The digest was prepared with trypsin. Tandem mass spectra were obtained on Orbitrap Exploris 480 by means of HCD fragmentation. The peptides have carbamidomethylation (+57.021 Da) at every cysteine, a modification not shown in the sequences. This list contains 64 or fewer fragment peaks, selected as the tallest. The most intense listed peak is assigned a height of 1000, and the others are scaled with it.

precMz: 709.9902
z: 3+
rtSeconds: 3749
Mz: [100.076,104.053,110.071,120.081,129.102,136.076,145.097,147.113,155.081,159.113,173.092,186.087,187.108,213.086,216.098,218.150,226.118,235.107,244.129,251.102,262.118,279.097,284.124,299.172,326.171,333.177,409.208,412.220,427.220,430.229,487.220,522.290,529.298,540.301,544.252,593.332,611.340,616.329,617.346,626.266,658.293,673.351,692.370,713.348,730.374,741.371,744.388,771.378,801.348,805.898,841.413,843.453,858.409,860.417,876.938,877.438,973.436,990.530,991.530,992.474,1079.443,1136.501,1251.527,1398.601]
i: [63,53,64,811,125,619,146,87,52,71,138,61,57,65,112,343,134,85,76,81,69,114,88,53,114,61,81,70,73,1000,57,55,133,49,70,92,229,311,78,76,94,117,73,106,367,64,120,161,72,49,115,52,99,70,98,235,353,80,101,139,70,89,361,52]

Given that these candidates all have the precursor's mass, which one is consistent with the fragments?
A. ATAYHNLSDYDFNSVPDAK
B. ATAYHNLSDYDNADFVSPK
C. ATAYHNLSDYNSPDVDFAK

A fits best.

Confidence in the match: 99%
Peaks accounted for:
mz,ion
110.071,immonium H
120.081,immonium F
129.102,y_1-H2O
136.076,immonium Y
145.097,a_2
147.113,y_1
155.081,b_2-H2O
173.092,b_2
213.086,internal PD
218.150,y_2
226.118,b_3-H2O
235.107,internal AY
244.129,b_3
251.102,internal DY-CO
262.118,internal FN
279.097,internal DY
284.124,internal PDA
333.177,y_3
412.220,y_4-H2O
430.229,y_4
487.220,b_9++
529.298,y_5
544.252,b_5
616.329,y_6
626.266,b_11++
658.293,b_6
713.348,y_7-NH3
730.374,y_7
771.378,b_7
858.409,b_8
860.417,y_8-NH3
877.438,y_8
973.436,b_9
992.474,y_9
1136.501,b_10
1251.527,b_11
1398.601,b_12
Probably co-isolated: VSGMAAEGGNYVFVAPDKEGK, charge 3, m/z 709.34; its peaks: b_2 187.108, y_6 673.351, y_7 744.388, y_8 843.453, y_9 990.530